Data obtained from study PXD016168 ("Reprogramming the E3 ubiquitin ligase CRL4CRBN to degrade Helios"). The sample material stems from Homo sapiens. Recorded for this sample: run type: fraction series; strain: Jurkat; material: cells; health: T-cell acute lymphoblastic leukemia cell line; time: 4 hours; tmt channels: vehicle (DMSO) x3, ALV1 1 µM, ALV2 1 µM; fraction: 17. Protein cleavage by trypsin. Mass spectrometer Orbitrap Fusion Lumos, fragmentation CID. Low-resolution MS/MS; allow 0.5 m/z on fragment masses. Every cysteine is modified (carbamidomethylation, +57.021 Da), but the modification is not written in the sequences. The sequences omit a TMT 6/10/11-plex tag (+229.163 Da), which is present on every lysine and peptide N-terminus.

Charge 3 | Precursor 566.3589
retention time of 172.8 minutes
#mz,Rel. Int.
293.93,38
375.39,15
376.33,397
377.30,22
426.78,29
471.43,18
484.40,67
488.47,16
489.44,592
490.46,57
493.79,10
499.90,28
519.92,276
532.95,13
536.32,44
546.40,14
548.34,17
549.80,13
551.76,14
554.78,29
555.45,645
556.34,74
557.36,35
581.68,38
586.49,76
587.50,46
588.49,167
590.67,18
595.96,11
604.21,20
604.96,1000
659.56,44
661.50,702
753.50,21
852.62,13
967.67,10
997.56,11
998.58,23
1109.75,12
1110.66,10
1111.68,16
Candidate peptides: {"LLPAEVDAAVIK": 0.99}
Chemical formula: C73[13C]8H139N15[15N]2O21
Monoisotopic mass: 1696.0541 Da
Mass error: +0.5 ppm
Backbone bonds with an ion: 7 of 11
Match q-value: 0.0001
Source protein: Zinc finger ZZ-type and EF-hand domain-containing protein 1 (ZZEF1, O43149)
Organism: Homo sapiens
Identified fragments:
ion	m/z
y1	376.33
y2	489.44
y3	588.49
y4	659.56
b5	753.50
b6	852.62
b6 2+	426.78
b7	967.67
b7 2+	484.40
b8 2+	519.92
b9 2+	555.45
b10 2+	604.96
b11 2+	661.50
y1 iso1	377.30
y2 iso1	490.46